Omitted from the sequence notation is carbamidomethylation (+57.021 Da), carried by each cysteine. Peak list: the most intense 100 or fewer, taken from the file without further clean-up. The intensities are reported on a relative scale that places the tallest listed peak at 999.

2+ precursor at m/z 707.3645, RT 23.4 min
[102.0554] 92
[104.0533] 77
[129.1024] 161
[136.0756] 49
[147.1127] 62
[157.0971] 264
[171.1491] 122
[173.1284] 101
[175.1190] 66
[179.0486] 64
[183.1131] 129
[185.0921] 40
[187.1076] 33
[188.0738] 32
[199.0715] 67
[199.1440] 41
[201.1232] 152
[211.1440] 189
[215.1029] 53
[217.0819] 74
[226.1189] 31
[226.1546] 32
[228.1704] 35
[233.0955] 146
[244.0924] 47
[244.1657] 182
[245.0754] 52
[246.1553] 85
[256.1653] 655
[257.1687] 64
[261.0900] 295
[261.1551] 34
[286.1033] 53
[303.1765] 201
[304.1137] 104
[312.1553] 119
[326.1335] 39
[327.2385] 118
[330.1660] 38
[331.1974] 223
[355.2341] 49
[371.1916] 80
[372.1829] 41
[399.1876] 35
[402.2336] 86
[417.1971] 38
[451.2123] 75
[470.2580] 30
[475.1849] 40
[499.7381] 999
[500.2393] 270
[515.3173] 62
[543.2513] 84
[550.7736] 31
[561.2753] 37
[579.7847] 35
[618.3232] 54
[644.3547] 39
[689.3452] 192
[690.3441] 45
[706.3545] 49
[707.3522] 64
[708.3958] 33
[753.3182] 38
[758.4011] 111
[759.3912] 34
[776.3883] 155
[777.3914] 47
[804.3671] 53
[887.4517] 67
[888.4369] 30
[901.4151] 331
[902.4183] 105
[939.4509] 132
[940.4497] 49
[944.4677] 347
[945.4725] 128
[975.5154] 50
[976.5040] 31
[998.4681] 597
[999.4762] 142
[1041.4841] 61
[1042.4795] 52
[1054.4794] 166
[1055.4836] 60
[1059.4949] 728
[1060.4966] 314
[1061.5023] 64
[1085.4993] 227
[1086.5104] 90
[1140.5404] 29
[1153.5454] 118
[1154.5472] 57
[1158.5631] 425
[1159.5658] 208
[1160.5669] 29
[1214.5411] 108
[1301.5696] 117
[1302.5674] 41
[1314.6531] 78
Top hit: VGVVDGENELASPK (very high)
PTMs: none
Chemical formula: C60H100N16O23
Explained intensity: 41%
From protein: Villin-1 (VIL1, P09327)
Taxon: Homo sapiens
Measured neutral mass: 1412.714 Da
Stretches of unproven order: none
Peak assignments:
imm. E: 102.0554
a2: 129.1024
y1: 147.1127
b2: 157.0971
y2-H2O: 226.1546
a3: 228.1704
y2: 244.1657
b3: 256.1653
b3 iso1: 257.1687
a4: 327.2385
y3: 331.1974
b4: 355.2341
y7-NH3(2+): 371.1916
y4: 402.2336
b5: 470.2580
y5: 515.3173
y11(2+): 579.7847
y6: 644.3547
y7: 758.4011
y8: 887.4517
y9: 944.4677
y9 iso1: 945.4725
y10-H2O: 1041.4841
y10-H2O iso1: 1042.4795
y10: 1059.4949
y10 iso1: 1060.4966
y10 iso2: 1061.5023
b12-NH3: 1153.5454
b12-NH3 iso1: 1154.5472
y11: 1158.5631
y11 iso1: 1159.5658
y11 iso2: 1160.5669
y13: 1314.6531
Probably co-isolated: ISESPPDQWEAR, charge 2, m/z 707.83; its peaks: y1 175.1190, b2 201.1232, y2 246.1553, b3 330.1660, b4 417.1971, y4 561.2753, y6 804.3671, y7 901.4151, y8 998.4681, y9 1085.4993, y10 1214.5411, y11 1301.5696

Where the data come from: Sample: Homo sapiens. The sample: run type: fraction series; strain: Hep3B; material: cells; health: hepatocellular carcinoma; method: Q Exactive, data-dependent LC-MS/MS; fraction: fraction 19. Note that fragmentation was by HCD.